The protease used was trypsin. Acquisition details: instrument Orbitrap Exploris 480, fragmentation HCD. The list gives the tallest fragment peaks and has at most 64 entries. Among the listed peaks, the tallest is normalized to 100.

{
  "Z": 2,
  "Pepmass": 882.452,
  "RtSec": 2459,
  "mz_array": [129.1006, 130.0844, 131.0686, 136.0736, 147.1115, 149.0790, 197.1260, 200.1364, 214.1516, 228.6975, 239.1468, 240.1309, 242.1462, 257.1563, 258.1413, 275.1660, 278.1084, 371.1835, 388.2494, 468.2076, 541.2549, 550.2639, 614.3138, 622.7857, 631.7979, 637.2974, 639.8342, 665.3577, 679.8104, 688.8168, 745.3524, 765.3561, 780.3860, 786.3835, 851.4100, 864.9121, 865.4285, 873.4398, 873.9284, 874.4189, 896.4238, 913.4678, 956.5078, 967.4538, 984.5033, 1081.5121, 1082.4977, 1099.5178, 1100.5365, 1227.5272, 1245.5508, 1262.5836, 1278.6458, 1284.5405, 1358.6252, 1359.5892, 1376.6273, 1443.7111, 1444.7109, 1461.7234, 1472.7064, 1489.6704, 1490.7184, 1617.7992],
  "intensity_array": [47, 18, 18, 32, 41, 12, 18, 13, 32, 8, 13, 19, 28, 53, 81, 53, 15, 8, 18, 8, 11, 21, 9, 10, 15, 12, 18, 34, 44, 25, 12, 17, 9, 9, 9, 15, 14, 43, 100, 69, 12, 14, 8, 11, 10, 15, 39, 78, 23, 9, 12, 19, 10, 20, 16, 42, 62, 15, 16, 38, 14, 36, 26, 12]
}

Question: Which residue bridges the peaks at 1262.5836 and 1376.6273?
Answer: The two peaks differ by 114.0437; this matches asparagine (N), residue mass 114.0429.

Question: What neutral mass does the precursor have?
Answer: 1762.889 Da, from (m/z − 1.00728) × 2.

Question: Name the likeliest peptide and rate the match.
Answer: {"QLEDGRTLADYNIQK": "99%"}

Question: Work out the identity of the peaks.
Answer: precursor-17^2+ (873.93) | y2-17 (258.14) | b10 (1099.52) | b12 (1376.63) | y2 (275.17) | y2-18 (257.16) | y1-18 (129.10) | b12-18^2+ (679.81) | precursor-18^2+ (873.44) | b12-17 (1359.59) | y1 (147.11) | b10-17 (1082.50) | y5 (665.36) | immonium Y (136.07) | a2 (214.15) | b2 (242.15) | b12^2+ (688.82) | b10^2+ (550.26) | b11 (1262.58) | y1-17 (130.08) | y3 (388.25) | y11^2+ (639.83) | b12-18 (1358.63) | internal-YN (278.11) | b11^2+ (631.80) | b10-18 (1081.51) | b13-17 (1472.71) | b8 (913.47) | b8-17 (896.42) | b14 (1617.80) | b11-17 (1245.55) | b13^2+ (745.35) | b10-18^2+ (541.25) | b9-17 (967.45) | y11 (1278.65) | b9 (984.50) | b11-18^2+ (622.79) | y7 (851.41) | y6 (780.39) | a9 (956.51) | b4-18 (468.21) | b3 (371.18)

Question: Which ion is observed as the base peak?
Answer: The peak at m/z 873.9284 is assigned to precursor-17^2+, which represents the whole peptide after loss of ammonia.

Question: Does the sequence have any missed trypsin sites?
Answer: The sequence shows 1: after R6.